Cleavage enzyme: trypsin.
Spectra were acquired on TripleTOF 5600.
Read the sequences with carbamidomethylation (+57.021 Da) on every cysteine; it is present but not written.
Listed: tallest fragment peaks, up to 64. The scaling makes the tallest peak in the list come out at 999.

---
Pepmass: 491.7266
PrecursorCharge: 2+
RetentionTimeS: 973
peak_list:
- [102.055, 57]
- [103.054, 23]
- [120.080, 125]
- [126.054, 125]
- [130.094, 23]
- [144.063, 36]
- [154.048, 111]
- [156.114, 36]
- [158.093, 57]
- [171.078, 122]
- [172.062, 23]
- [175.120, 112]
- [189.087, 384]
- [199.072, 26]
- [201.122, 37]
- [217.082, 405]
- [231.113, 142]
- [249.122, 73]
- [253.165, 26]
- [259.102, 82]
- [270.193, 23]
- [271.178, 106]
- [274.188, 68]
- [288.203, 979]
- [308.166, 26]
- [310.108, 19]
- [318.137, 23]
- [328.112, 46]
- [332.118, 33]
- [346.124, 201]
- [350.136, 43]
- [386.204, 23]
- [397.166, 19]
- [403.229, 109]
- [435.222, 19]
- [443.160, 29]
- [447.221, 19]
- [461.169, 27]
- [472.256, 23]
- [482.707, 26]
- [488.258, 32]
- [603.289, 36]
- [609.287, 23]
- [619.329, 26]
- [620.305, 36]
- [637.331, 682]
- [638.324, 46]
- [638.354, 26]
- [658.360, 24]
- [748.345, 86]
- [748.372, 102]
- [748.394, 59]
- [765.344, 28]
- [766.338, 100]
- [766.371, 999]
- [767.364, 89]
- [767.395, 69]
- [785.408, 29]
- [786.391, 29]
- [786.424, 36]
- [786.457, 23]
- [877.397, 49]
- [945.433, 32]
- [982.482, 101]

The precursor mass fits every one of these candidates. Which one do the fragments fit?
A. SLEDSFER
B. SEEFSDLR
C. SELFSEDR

B
Matches among the b and y ions: 2 for A, 7 for B and 3 for C.

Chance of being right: 99%
Peaks accounted for:
ion	m/z
y1+	175.12
y2+	288.20
y3+	403.23
y5+	637.33
y6+	766.37
b2+	217.08
b3+	346.12
y1-NH3+	158.09
y2-H2O+	270.19
y2-NH3+	271.18
y3-NH3+	386.20
y4-H2O+	472.26
y5-NH3+	620.31
y7-H2O+	877.40
b2-H2O+	199.07
b3-H2O+	328.11
a2+	189.09
internal-FSD-H2O	332.12
internal-FSD	350.14
imm(E)	102.06
imm(F)	120.08
y5+ M+1	638.32
y6+ M+1	767.36